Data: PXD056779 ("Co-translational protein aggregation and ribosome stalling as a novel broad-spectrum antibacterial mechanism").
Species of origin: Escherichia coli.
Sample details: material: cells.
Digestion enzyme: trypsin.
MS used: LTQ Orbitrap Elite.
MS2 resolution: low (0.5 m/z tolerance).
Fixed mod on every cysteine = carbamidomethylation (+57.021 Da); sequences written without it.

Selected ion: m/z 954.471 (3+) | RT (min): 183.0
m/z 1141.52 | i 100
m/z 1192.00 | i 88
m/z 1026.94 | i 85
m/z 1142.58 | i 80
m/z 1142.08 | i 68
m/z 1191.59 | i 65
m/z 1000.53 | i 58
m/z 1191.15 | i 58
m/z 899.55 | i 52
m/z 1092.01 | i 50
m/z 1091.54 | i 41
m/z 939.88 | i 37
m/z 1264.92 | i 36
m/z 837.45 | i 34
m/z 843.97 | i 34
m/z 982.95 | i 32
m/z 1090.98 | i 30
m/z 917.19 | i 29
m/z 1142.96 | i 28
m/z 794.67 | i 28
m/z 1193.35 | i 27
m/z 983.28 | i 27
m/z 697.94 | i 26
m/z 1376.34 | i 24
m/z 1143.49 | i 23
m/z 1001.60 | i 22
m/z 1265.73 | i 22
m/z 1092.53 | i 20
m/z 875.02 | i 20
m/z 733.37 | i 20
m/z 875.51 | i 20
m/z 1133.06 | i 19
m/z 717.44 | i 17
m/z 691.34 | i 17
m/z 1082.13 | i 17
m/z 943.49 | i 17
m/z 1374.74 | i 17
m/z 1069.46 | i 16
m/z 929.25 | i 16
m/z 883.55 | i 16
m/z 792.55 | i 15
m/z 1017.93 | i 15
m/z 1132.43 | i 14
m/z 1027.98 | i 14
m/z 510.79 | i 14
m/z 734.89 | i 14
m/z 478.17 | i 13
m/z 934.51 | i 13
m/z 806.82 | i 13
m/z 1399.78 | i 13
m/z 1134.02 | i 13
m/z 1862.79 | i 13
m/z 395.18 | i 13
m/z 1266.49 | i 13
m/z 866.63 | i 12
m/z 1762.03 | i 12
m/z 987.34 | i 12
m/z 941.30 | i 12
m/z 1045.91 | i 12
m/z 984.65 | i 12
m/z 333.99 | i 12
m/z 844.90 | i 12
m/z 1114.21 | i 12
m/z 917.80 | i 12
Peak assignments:
m/z 333.99: b3
m/z 717.44: y6
m/z 733.37: y12 2+
m/z 734.89: b13 2+
m/z 794.67: y20 3+
m/z 806.82: y13 2+
m/z 875.02: y14 2+
m/z 939.88: y15 2+
m/z 982.95: y16 2+
m/z 984.65: b9
m/z 1000.53: y8
m/z 1001.60: y8 iso1
m/z 1026.94: y17 2+
m/z 1082.13: y18-H2O 2+
m/z 1090.98: y18 2+
m/z 1141.52: y19 2+
m/z 1191.15: y20 2+
m/z 1264.92: y21 2+ or y10
m/z 1374.74: y23 2+
Leading candidate: LGYFVTESSEHFAEYTPWFIKPGR 99%
PTMs: none | Elemental formula: C137H189N31O37 | Share of listed intensity explained: 36% | Protein match: Alpha-galactosidase (melA, P06720) | Location: 258-281 | Organism: Escherichia coli | Order taken from the database: G2-Y3, E14-T16, P17-W18, F19-R24